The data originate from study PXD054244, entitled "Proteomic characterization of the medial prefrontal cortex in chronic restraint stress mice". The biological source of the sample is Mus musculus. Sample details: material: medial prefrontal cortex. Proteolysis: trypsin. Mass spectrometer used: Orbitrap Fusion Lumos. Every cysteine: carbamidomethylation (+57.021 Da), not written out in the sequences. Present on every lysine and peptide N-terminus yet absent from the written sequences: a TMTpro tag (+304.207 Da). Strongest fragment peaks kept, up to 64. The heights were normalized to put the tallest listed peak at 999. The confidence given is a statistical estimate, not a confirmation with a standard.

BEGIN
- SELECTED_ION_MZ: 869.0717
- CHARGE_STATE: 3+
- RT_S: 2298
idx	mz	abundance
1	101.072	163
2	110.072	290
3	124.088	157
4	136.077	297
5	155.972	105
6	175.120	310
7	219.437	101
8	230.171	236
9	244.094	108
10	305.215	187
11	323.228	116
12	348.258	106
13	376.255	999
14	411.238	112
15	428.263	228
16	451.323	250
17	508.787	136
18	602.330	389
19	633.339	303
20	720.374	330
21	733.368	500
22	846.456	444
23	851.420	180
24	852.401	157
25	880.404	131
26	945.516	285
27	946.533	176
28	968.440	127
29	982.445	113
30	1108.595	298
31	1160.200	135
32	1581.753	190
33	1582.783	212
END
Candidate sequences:
1) APCSCSGDNDQYVLMSSPVGR via the M+1 peak	60%
2) APCSCSGDDDQYVLMSSPVGR	30%
Annotated peaks, taking the likeliest candidate:
  376.255 b1+
  733.368 y7+
  846.456 y8+
  602.330 y6+
  720.374 b4+
  175.120 y1+
  633.339 b3+
  1108.595 y10+
  136.077 imm. Y
  945.516 y9+
  428.263 y4+
  305.215 intact tag
  101.072 imm. Q
  880.404 b5+
  411.238 y4-NH3+
  244.094 internal DQ
  348.258 a1+